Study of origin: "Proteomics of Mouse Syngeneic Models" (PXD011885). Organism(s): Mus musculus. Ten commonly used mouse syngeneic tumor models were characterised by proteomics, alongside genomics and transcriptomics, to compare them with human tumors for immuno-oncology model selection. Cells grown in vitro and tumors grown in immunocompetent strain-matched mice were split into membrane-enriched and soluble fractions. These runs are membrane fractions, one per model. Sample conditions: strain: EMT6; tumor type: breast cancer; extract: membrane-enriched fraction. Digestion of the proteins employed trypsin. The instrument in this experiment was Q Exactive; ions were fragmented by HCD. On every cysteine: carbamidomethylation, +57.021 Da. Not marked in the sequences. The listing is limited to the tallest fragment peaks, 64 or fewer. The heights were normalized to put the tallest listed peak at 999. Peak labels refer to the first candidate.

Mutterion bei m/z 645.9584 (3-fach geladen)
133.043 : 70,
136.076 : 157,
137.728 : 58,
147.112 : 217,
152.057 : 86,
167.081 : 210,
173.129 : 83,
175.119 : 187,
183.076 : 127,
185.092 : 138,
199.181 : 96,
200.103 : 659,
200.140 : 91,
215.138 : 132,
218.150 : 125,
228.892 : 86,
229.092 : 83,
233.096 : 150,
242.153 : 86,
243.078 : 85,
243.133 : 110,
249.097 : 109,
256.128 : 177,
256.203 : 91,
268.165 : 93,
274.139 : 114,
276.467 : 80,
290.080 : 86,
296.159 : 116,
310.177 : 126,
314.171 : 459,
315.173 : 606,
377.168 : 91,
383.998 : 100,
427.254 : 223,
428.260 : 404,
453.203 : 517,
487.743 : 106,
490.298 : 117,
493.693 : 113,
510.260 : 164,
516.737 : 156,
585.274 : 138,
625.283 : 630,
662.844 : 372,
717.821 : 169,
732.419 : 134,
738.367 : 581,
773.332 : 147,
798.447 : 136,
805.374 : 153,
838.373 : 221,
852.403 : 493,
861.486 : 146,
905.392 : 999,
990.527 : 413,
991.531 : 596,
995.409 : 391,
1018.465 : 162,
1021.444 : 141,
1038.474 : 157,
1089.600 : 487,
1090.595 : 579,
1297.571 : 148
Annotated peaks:
| m/z | ion |
|---|---|
| 147.11 | y1 |
| 310.18 | y2 |
| 510.26 | y4 |
| 625.28 | y5 |
| 738.37 | y6 |
| 852.40 | y7 |
| 1038.47 | y9 |
| 1297.57 | y11 |
| 717.82 | y12++ |
| 1021.44 | y9-NH3 |
| 773.33 | y13-NH3++ |
| 243.08 | b2-H2O |
| 995.41 | b8-H2O |
| 233.10 | a2 |
| 133.04 | imm(C(cam)) |
| 136.08 | imm(Y) |
Likeliest peptide: EMIQHCVDANIDEAYK (0.99)
Molecular formula: C81H126N22O29S2 | Theoretical neutral mass: 1934.8502 Da | Precursor error: +1.6 ppm | Bond coverage: 9 of 15 | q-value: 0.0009 | From protein: Replication factor C subunit 2 (Rfc2, Q9WUK4) | Location: 260-275 | Protein's organism: Mus musculus | Measured neutral mass: 1934.853 Da | Residues whose order the peaks leave open: E1-Q4, C6-V7, D8-A9, E13-A14